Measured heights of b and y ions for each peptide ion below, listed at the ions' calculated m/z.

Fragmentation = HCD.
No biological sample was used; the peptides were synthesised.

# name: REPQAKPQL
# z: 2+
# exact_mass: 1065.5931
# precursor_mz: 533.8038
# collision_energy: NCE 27
1. 710.3944=1000 (b6)
2. 357.2133=729 (y3)
3. 468.2565=130 (b8^2+)
4. 582.2994=130 (b5)
5. 404.2272=96 (b7^2+)
6. 286.1510=77 (b2)
7. 781.4567=49 (y7)
8. 485.3082=44 (y4)
9. 260.1605=43 (y2)
10. 556.3453=15 (y5)
11. 910.4993=12 (y8)
12. 807.4471=10 (b7)
13. 391.2320=8 (y7^2+)
14. 355.7008=6 (b6^2+)
15. 383.2037=5 (b3)

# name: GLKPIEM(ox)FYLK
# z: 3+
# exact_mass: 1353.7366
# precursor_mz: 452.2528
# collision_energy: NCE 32
1. 147.1128=1000 (y1)
2. 260.1969=923 (y2)
3. 570.3286=814 (y4)
4. 423.2602=572 (y3)
5. 509.3446=499 (b5)
6. 592.8228=428 (y9^2+)
7. 638.3872=421 (b6)
8. 171.1128=410 (b2)
9. 717.3640=337 (y5)
10. 1056.5435=313 (y8)
11. 846.4066=285 (y6)
12. 396.2605=273 (b4)
13. 528.7753=264 (y8^2+)
14. 959.4907=115 (y7)
15. 785.4226=110 (b7)
16. 299.2078=103 (b3)
17. 285.6679=39 (y4^2+)
18. 932.4910=37 (b8)
19. 359.1856=32 (y5^2+)

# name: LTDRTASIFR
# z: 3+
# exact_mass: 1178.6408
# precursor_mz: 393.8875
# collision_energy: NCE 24
1. 533.7856=1000 (y9^2+)
2. 483.2618=344 (y8^2+)
3. 425.7483=70 (y7^2+)
4. 522.3035=62 (y4)
5. 322.1874=43 (y2)
6. 215.1390=24 (b2)
7. 435.2714=21 (y3)
8. 175.1190=18 (y1)
9. 745.3839=14 (b7)
10. 593.3406=10 (y5)
11. 694.3882=8 (y6)
12. 658.3519=8 (b6)
13. 587.3148=5 (b5)
14. 218.1394=3 (y3^2+)
15. 486.2671=3 (b4)
16. 261.6554=3 (y4^2+)
17. 294.1610=3 (b5^2+)
18. 329.6796=3 (b6^2+)
19. 503.2718=1 (b9^2+)
20. 243.6372=1 (b4^2+)
21. 858.4680=1 (b8)
22. 161.5973=1 (y2^2+)

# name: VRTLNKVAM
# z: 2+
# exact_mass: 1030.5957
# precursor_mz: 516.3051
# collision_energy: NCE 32
1. 712.4464=1000 (b6)
2. 406.2610=771 (b7^2+)
3. 221.0954=494 (y2)
4. 150.0583=479 (y1)
5. 584.3515=434 (b5)
6. 441.7796=414 (b8^2+)
7. 811.5148=345 (b7)
8. 470.3085=131 (b4)
9. 256.1768=92 (b2)
10. 776.4335=78 (y7)
11. 357.2245=75 (b3)
12. 356.7269=73 (b6^2+)

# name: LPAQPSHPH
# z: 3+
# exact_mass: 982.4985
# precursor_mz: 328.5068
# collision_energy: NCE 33
1. 253.1295=1000 (y2)
2. 156.0768=707 (y1)
3. 574.2732=462 (y5)
4. 477.2205=94 (y4)
5. 773.3689=72 (y7)
6. 287.6403=71 (y5^2+)
7. 390.1884=67 (y3)
8. 211.1441=34 (b2)

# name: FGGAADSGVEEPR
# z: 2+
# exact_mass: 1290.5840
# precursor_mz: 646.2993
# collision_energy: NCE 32
1. 888.4058=1000 (y8)
2. 773.3788=911 (y7)
3. 959.4429=871 (y9)
4. 262.1186=761 (b3)
5. 272.1717=610 (y2)
6. 686.3468=509 (y6)
7. 1144.5229=304 (y12)
8. 530.2569=297 (y4)
9. 205.0972=288 (b2)
10. 1087.5015=247 (y11)
11. 333.1557=214 (b4)
12. 401.2143=161 (y3)
13. 1030.4800=161 (y10)
14. 629.3253=125 (y5)
15. 404.1928=63 (b5)
16. 519.2198=53 (b6)
17. 175.1190=43 (y1)
18. 387.1931=23 (y7^2+)
19. 572.7651=14 (y12^2+)
20. 606.2518=13 (b7)
21. 663.2733=7 (b8)
22. 544.2543=7 (y11^2+)
23. 762.3417=6 (b9)

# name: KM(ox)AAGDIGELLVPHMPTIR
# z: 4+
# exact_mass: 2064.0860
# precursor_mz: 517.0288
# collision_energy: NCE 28
1. 426.2314=1000 (y7^2+)
2. 590.2603=789 (b6)
3. 851.4556=660 (y7)
4. 475.7657=322 (y8^2+)
5. 588.8497=263 (y10^2+)
6. 532.3077=221 (y9^2+)
7. 681.8818=217 (y12^2+)
8. 889.4084=197 (b9)
9. 486.3035=184 (y4)
10. 377.7051=178 (y6^2+)
11. 703.3444=155 (b7)
12. 617.3439=138 (y5)
13. 760.3658=124 (b8)
14. 653.3710=78 (y11^2+)
15. 175.1190=60 (y1)
16. 754.4028=49 (y6)
17. 475.2333=45 (b5)
18. 418.2119=42 (b4)
19. 950.5240=27 (y8)
20. 380.6866=18 (b8^2+)
21. 527.2706=18 (b15^3+)
22. 445.2078=17 (b9^2+)
23. 392.9023=16 (y10^3+)
24. 295.6338=14 (b6^2+)

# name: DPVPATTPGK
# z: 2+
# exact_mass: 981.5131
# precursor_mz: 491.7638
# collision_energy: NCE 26
1. 671.3723=1000 (y7)
2. 312.1554=267 (b3)
3. 213.0870=167 (b2)
4. 336.1898=150 (y7^2+)
5. 301.1870=80 (y3)
6. 770.4407=47 (y8)
7. 385.7240=39 (y8^2+)
8. 574.3195=25 (y6)
9. 503.2824=19 (y5)
10. 402.2347=11 (y4)
11. 409.2082=7 (b4)
12. 434.2504=6 (y9^2+)
13. 204.1343=2 (y2)
14. 480.2453=2 (b5)
15. 682.3406=2 (b7)
16. 147.1128=2 (y1)

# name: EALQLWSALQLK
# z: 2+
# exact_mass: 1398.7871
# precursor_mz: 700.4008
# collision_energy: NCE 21
1. 845.4880=1000 (y7)
2. 659.4086=606 (y6)
3. 958.5720=562 (y8)
4. 555.3137=320 (b5)
5. 1086.6306=255 (y9)
6. 600.3610=255 (y10^2+)
7. 442.2296=220 (b4)
8. 572.3766=163 (y5)
9. 388.2554=161 (y3)
10. 741.3930=153 (b6)
11. 543.8190=137 (y9^2+)
12. 201.0870=135 (b2)
13. 260.1969=133 (y2)
14. 501.3395=129 (y4)
15. 314.1711=124 (b3)
16. 147.1128=97 (y1)
17. 1012.5462=63 (b9)
18. 1253.6888=55 (b11)
19. 1140.6047=52 (b10)
20. 828.4250=48 (b7)
21. 899.4622=48 (b8)
22. 1199.7147=42 (y10)
23. 635.8795=11 (y11^2+)
24. 423.2476=7 (y7^2+)

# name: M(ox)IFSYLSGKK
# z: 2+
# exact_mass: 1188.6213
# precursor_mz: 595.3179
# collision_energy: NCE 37
1. 929.5091=1000 (y8)
2. 782.4407=666 (y7)
3. 419.2613=597 (y4)
4. 261.1267=435 (b2)
5. 532.3453=299 (y5)
6. 332.2292=289 (y3)
7. 695.4086=281 (y6)
8. 408.1952=250 (b3)
9. 147.1128=191 (y1)
10. 275.2078=142 (y2)
11. 1042.5931=91 (y9)
12. 465.2582=35 (y8^2+)
13. 495.2272=19 (b4)
14. 391.7240=8 (y7^2+)
15. 521.8002=5 (y9^2+)